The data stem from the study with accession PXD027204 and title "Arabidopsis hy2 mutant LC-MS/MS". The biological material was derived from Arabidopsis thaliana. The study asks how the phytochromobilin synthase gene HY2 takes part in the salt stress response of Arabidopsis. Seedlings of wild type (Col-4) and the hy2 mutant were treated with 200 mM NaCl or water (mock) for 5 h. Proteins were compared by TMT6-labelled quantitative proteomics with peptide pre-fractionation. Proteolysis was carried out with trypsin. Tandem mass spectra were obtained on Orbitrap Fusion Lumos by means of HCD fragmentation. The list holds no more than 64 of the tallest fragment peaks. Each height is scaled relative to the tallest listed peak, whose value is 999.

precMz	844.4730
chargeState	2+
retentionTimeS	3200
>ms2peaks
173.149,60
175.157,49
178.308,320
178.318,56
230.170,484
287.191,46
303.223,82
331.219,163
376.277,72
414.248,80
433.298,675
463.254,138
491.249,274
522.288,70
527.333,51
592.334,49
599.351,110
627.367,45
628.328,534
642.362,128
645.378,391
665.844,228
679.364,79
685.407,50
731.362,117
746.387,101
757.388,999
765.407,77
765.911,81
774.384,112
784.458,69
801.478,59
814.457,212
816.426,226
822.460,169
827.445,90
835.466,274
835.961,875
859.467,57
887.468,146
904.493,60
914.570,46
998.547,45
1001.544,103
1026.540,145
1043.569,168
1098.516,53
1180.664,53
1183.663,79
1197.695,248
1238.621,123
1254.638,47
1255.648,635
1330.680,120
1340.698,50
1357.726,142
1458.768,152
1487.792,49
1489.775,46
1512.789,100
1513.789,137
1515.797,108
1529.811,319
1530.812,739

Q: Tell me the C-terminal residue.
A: K = lysine.

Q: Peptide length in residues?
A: It contains 10 residues.

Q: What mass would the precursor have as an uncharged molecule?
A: A neutral mass of 1686.931 Da follows from (m/z − 1.00728) × 2.

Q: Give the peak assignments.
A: 376.277 y1 +K[TMT6plex], 433.298 y2 +G, 645.378 y4 +PD, 801.478 y5 +R, 914.570 y6 +L, 1197.695 y8 +PW, 599.351 y8^2, 1357.726 y9 +C[Carbamidomethyl], 679.364 y9^2, 331.219 b1 +[TMT6plex]-T, 491.249 b2 +C[Carbamidomethyl], 774.384 b4 +PW, 887.468 b5 +L, 1043.569 b6 +R, 522.288 b6^2, 1255.648 b8 +PD, 628.328 b8^2, 627.367 y4-H2O, 784.458 y5-NH3, 1180.664 y8-NH3, 1340.698 y9-NH3, 1026.540 b6-NH3, 1238.621 b8-NH3, 303.223 a1, 463.254 a2, 746.387 a4, 859.467 a5, 835.466 parent-H2O^2, 835.961 parent-NH3^2, 765.407 internal PWLRPD, 230.170 tag ion

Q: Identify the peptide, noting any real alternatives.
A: [TMT6plex]-TC[Carbamidomethyl]PWLRPDGK[TMT6plex] (confident, 99%)

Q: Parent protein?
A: S-adenosylmethionine synthase 3 (METK3, Q9SJL8), residues 160 to 169; number of other genes with the same peptide: 1.

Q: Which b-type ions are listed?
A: b1, b2, b4, b5, b6 and b8.